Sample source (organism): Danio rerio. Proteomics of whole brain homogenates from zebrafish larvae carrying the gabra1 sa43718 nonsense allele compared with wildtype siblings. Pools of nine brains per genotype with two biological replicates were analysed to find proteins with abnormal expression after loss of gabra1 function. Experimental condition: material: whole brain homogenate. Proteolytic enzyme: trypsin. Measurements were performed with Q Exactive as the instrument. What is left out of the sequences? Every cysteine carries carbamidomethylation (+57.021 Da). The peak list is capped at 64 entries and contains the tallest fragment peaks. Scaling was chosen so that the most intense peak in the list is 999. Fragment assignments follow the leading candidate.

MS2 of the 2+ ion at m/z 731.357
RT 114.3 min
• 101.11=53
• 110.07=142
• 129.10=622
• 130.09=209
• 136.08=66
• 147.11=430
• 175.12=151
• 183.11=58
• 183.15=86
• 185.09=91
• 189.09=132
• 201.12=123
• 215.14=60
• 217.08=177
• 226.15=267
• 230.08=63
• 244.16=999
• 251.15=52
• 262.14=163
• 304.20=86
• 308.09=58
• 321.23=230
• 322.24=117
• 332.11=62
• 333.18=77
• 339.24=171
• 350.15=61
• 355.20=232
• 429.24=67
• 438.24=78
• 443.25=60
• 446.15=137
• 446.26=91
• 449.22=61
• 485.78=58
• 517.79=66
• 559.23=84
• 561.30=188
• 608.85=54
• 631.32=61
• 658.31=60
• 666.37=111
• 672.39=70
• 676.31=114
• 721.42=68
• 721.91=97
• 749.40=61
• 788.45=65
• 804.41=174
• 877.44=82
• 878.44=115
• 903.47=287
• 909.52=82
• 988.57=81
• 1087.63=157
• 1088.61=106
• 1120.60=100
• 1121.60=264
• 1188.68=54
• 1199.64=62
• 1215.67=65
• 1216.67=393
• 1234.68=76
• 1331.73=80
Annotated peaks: 147.11 is y1 +K, 262.14 is y2 +D, 333.18 is y3 +A, 446.26 is y4 +L, 676.31 is y6 +DD, 804.41 is y7 +K, 903.47 is y8 +V, 217.08 is b2 +SE, 332.11 is b3 +D, 446.15 is b4 +N, 559.23 is b5 +I, 658.31 is b6 +V, 129.10 is y1-H2O, 130.09 is y1-NH3, 189.09 is a2, 101.11 is imm(K)
Candidate sequences:
1) SEDNIVKDDLADK	almost certain
Mods: none; Theoretical neutral mass: 1460.6995 Da; Share of listed intensity explained: 32%; Bonds covered: 10 of 12; Source protein: Annexin A1a isoform X1 (anxa1a, A0A8M3AS99); Order not shown by the fragments: S1-E2
Another precursor seems to contribute: KPLPDHVSIVEPK (2+), giving 226.15 is b2, 244.16 is y2, 339.24 is b3, 672.39 is y6, 1120.60 is y10, 1215.67 is b11